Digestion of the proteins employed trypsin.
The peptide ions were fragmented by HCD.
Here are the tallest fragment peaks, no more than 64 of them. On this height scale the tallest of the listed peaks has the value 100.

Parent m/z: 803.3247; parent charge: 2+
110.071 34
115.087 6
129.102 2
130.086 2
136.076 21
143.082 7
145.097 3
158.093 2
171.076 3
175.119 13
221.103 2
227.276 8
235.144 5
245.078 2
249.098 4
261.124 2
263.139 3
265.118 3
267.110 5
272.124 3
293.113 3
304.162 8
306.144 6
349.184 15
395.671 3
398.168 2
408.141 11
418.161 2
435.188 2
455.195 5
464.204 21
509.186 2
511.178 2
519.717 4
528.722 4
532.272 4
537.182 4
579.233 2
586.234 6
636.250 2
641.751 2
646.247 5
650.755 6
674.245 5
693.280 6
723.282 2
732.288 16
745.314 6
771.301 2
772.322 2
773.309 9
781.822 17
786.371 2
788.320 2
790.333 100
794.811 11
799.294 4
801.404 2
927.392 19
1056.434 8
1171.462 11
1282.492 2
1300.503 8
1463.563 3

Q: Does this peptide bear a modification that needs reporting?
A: Yes. Mods: carbamylation on the N-terminus.

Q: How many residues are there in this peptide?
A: The peptide is 13 residues long.

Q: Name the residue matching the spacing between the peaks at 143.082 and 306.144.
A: It works out to 163.062, which fits tyrosine (Y) (residue mass 163.063).

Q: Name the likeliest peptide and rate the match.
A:
* (+43.01)-VYEDEHPNDDSSR [85%]

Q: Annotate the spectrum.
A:
m/z 110.071: H immonium
m/z 115.087: a1+
m/z 136.076: Y immonium
m/z 143.082: b1+
m/z 158.093: y1-NH3+
m/z 175.119: y1+
m/z 245.078: int. ED
m/z 249.098: int. EH-H2O
m/z 265.118: int. YE-CO
m/z 267.110: int. EH
m/z 293.113: int. YE
m/z 306.144: b2+
m/z 349.184: y3+
m/z 395.671: y7++
m/z 408.141: int. YED
m/z 435.188: b3+
m/z 455.195: y8-H2O++
m/z 511.178: int. EDEH
m/z 519.717: y9-H2O++
m/z 528.722: y9++
m/z 537.182: int. YEDE
m/z 579.233: y5+
m/z 586.234: y10++
m/z 641.751: y11-H2O++
m/z 650.755: y11++
m/z 693.280: y6+
m/z 723.282: y12-H2O++
m/z 732.288: y12++
m/z 772.322: y7-H2O+
m/z 773.309: y7-NH3+
m/z 790.333: y7+
m/z 794.811: p-NH3++
m/z 927.392: y8+
m/z 1056.434: y9+
m/z 1171.462: y10+
m/z 1282.492: y11-H2O+
m/z 1300.503: y11+
m/z 1463.563: y12+